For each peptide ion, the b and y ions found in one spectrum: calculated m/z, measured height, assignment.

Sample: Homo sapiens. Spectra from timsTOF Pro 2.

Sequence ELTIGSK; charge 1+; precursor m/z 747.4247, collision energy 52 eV
- 234.1448 / 54 = y2
- 243.1339 / 62 = b2
- 291.1663 / 98 = y3
- 344.1816 / 62 = b3
- 404.2504 / 100 = y4
- 505.2980 / 85 = y5
- 514.2872 / 86 = b5
- 618.3821 / 58 = y6

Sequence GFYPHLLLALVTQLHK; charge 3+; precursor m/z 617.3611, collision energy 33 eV
- 397.2558 / 77 = y3
- 471.2658 / 87 = b8^2+
- 602.2722 / 50 = b5
- 626.3621 / 100 = y5
- 693.4350 / 37 = y12^2+
- 715.3562 / 71 = b6
- 725.4305 / 89 = y6
- 741.9614 / 48 = y13^2+
- 823.4930 / 43 = y14^2+
- 828.4403 / 78 = b7
- 838.5145 / 84 = y7
- 852.4852 / 83 = b15^2+
- 909.5516 / 67 = y8
- 941.5244 / 91 = b8
- 1012.5615 / 57 = b9
- 1022.6357 / 37 = y9
- 1125.6455 / 53 = b10

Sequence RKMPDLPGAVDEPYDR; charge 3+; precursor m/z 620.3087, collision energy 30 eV
- 371.2074 / 76 = b6^2+
- 416.2438 / 76 = b3
- 482.7222 / 60 = y8^2+
- 483.7631 / 72 = b9^2+
- 533.2973 / 86 = b10^2+
- 550.2620 / 53 = y4
- 559.7593 / 55 = y10^2+
- 616.3013 / 58 = y11^2+
- 628.3235 / 98 = b5
- 679.3046 / 36 = y5
- 741.4076 / 100 = b6
- 794.3315 / 59 = y6
- 893.4000 / 45 = y7
- 964.4371 / 24 = y8
- 966.5189 / 33 = b9
- 1021.4585 / 42 = y9
- 1118.5112 / 53 = y10

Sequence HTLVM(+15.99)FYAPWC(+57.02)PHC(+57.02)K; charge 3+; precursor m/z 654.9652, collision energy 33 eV
- 239.1139 / 100 = b2
- 307.1435 / 63 = y2
- 351.1465 / 53 = y5^2+
- 444.1862 / 31 = y6^2+
- 444.2024 / 77 = y3
- 451.2664 / 74 = b4
- 541.2551 / 39 = y4
- 683.2970 / 68 = y10^2+
- 701.2858 / 85 = y5
- 887.3651 / 36 = y6